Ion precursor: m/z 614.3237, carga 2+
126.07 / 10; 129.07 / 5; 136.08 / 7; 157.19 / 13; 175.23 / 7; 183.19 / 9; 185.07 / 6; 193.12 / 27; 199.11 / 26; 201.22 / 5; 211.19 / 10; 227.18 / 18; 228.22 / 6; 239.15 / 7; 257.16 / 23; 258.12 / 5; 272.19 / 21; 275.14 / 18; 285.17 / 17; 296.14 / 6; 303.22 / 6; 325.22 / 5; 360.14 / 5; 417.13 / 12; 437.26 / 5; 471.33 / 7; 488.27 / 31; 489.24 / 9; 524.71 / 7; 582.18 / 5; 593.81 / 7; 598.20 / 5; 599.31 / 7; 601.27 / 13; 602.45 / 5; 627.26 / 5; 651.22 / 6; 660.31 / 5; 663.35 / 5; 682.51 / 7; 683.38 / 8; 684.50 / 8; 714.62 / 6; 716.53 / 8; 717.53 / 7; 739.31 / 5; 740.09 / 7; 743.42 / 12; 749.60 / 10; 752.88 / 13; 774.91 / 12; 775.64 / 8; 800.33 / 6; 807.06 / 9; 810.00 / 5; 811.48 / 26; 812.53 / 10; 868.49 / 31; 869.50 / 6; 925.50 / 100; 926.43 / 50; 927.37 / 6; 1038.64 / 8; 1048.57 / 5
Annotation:
- 175.23: y1+
- 488.27: y4+
- 601.27: y5+
- 811.48: y7+
- 868.49: y8+
- 925.50: y9+
- 1038.64: y10+
- 303.22: b2+
- 360.14: b3+
- 417.13: b4+
- 627.26: b6+
- 157.19: y1-H2O+
- 285.17: b2-H2O+
- 275.14: a2+
- 599.31: a6+
- 489.24: y4+ 13C
- 602.45: y5+ 13C
- 812.53: y7+ 13C
- 869.50: y8+ 13C
- 926.43: y9+ 13C
Peptide: [+42.0106]-M[+15.9949]IGGPILPSER, probability 85%
PTMs: acetylation on the N-terminus and oxidation on M1
Calculated monoisotopic mass: 1226.6329 Da
Intensity explained: 49%
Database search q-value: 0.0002
From protein: Alpha-aminoadipic semialdehyde dehydrogenase (ALDH7A1, P49419)
Protein positions: 163-173
Taxon: Homo sapiens
Observed mass: 1226.633 Da
Stretches of unproven order: P5-I6, P8-E10

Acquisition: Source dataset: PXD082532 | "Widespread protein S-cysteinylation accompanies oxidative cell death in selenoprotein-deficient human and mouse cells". Species in the dataset: Homo sapiens and Mus musculus. Sample details: extract: in-gel tryptic digest. The digestion used trypsin. Mass spectrometer Orbitrap Fusion Lumos, fragmentation HCD. Fragment masses are of low resolution, good to about 0.5 m/z.